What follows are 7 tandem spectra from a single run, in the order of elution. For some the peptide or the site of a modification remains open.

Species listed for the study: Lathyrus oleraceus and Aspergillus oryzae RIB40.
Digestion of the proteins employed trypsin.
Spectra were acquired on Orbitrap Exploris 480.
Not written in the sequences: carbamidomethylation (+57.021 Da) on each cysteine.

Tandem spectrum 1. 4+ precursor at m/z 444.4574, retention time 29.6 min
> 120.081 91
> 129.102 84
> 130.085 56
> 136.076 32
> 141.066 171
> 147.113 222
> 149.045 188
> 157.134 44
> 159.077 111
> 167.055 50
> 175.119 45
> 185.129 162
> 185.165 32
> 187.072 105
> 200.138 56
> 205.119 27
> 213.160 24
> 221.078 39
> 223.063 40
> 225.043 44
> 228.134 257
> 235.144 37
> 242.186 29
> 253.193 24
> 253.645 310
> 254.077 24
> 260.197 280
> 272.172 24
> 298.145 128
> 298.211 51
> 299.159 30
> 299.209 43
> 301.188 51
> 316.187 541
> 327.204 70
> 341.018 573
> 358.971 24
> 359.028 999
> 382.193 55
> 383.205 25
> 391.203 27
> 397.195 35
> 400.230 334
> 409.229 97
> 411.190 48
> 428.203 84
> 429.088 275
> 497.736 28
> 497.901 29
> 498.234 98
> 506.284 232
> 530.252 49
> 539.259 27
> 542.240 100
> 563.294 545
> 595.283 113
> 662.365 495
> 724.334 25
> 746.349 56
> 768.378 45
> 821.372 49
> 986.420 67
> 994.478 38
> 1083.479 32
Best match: no reliable match

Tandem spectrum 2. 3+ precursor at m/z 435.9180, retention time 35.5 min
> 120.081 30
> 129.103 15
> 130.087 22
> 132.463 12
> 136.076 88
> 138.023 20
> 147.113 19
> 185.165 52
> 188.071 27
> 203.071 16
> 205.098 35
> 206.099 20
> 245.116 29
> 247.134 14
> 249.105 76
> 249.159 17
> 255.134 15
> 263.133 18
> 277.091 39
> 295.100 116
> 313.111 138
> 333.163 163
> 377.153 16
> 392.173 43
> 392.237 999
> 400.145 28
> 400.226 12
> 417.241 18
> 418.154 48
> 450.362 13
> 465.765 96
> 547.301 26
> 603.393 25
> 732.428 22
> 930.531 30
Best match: VLYPTEKLAGSK
Confidence: 98%
Peak identities: 465.77 = y9²⁺, 136.08 = Y immonium, 185.17 = a2, 930.53 = y9, 547.30 = y10²⁺, 732.43 = y7, 130.09 = y1-NH3, 147.11 = y1, 417.24 = y8²⁺, 129.10 = y1-H2O

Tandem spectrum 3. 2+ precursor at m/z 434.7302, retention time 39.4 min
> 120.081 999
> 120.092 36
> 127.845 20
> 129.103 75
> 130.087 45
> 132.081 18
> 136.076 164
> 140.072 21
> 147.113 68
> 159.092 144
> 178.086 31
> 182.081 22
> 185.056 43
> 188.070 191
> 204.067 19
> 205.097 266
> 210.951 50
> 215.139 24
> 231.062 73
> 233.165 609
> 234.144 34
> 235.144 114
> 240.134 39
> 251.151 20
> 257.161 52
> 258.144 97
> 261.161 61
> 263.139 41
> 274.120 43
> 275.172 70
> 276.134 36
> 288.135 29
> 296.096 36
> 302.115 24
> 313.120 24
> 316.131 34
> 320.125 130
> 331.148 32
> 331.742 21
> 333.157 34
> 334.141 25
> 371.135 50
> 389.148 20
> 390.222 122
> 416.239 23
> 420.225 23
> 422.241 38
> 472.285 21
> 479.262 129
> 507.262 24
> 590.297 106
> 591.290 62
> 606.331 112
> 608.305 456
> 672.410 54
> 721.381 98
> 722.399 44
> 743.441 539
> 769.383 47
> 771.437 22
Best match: FIEGFQK
Confidence: 98%
Peak identities: 120.08 = F immonium, 233.17 = a2, 608.31 = y5, 205.10 = internal-GF, 479.26 = y4, 590.30 = y5-H2O, 721.38 = y6, 258.14 = y2-NH3, 129.10 = y1-H2O, 275.17 = y2, 147.11 = y1, 261.16 = b2, 257.16 = y2-H2O, 130.09 = y1-NH3, 240.13 = y4²⁺, 422.24 = y3, 276.13 = internal-FQ, 316.13 = internal-EGF-H2O, 333.16 = internal-GFQ, 334.14 = internal-EGF

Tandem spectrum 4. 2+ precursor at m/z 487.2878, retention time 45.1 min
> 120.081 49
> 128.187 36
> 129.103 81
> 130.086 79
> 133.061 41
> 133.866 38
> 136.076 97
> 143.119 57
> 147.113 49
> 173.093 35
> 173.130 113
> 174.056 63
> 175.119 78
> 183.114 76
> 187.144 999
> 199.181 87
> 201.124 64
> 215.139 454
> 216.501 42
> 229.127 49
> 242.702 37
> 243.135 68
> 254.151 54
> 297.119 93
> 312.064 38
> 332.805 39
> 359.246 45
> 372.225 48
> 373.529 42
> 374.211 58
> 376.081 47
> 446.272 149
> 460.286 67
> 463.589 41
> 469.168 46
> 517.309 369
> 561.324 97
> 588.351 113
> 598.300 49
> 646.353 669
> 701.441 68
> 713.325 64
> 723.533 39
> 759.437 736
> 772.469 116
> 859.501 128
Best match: TLIEASLAR
Confidence: 98%
Peak identities: 187.14 = a2, 759.44 = y7, 646.35 = y6, 215.14 = b2, 517.31 = y5, 446.27 = y4, 175.12 = y1, 243.14 = internal-IE, 229.13 = y2-NH3
Likely co-fragmented peptide: LSALQTALR (2+, m/z 486.79): 201.12 = b2, 460.29 = y4, 588.35 = y5, 772.47 = y7, 859.50 = y8

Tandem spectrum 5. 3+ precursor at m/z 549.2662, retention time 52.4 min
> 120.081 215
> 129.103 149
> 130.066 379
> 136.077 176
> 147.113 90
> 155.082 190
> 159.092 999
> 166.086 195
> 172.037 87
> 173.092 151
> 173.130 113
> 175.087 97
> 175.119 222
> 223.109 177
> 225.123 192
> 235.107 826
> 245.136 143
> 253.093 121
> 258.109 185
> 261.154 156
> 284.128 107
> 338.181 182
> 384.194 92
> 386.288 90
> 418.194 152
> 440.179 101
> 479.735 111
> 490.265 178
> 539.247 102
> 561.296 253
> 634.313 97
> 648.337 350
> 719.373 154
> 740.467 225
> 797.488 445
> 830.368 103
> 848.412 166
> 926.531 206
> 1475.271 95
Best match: no confident match

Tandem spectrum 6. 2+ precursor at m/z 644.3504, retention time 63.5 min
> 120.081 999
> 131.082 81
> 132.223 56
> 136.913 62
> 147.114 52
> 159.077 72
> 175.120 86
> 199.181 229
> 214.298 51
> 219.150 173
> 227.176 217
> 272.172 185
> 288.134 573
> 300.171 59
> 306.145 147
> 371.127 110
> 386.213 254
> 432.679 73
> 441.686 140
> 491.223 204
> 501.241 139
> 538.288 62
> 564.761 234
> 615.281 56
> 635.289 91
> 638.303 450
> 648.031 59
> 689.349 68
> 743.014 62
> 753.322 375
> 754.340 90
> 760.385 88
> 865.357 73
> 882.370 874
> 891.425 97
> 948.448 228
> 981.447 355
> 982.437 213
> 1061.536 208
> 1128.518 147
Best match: LLIGMAGLAGDEK
Confidence: 95%
Peak identities: 199.18 = a2, 948.45 = y10, 227.18 = b2, 1061.54 = y11, 891.43 = y9, 760.39 = y8, 689.35 = y7, 147.11 = y1

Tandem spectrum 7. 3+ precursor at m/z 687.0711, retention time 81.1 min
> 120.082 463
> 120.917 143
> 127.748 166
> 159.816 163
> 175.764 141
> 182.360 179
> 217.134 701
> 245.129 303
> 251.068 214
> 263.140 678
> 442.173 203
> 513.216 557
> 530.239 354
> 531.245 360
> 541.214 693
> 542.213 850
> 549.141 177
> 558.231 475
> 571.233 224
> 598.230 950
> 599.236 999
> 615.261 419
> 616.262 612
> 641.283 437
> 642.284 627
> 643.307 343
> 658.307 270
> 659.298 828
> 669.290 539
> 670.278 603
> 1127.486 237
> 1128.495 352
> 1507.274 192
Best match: unassigned